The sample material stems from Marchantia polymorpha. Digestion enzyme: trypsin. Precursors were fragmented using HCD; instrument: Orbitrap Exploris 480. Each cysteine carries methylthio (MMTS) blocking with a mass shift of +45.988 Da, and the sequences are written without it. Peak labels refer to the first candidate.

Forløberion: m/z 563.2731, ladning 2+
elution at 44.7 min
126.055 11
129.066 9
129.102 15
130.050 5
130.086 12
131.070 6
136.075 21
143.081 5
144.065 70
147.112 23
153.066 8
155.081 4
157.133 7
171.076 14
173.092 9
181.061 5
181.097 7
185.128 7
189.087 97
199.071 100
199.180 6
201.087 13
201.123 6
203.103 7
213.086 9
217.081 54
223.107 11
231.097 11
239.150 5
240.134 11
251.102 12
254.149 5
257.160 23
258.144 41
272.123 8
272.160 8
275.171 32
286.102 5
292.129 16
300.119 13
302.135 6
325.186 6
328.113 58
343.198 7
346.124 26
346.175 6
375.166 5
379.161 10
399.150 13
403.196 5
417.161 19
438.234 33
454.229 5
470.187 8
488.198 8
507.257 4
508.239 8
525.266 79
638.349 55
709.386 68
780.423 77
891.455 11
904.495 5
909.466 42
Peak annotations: 129.102: y1-18 | 130.086: y1-17 | 136.075: Imm-Y | 143.081: internal-AA | 147.112: y1 | 157.133: internal-AL-28 | 173.092: internal-EA-28 | 185.128: internal-AL | 189.087: a2 | 199.071: b2-18 | 201.087: internal-EA | 201.123: internal-LS | 203.103: internal-TE-28 | 213.086: internal-TE-18 | 217.081: b2 | 223.107: internal-SY-28 | 231.097: internal-TE | 251.102: internal-SY | 254.149: internal-ALS-18 | 257.160: y2-18 | 258.144: y2-17 | 272.123: internal-EAA | 272.160: internal-ALS | 275.171: y2 | 292.129: internal-YQ | 302.135: internal-TEA | 328.113: b3-18 | 343.198: internal-AALS | 346.124: b3 | 379.161: internal-SYQ | 399.150: b4-18 | 417.161: b4 | 438.234: y3 | 470.187: b5-18 | 488.198: b5 | 507.257: y4-18 | 508.239: y4-17 | 525.266: y4 | 638.349: y5 | 709.386: y6 | 780.423: y7 | 891.455: y8-18 | 909.466: y8
Possible peptides:
1. DTEAALSYQK (very strong)
Mods: none | Elemental formula: C48H76N12O19 | Theoretical neutral mass: 1124.5350 Da | Precursor mass error: -2.9 ppm | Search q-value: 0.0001 | Observed mass: 1124.532 Da | Residues the ladder does not order: D1-T2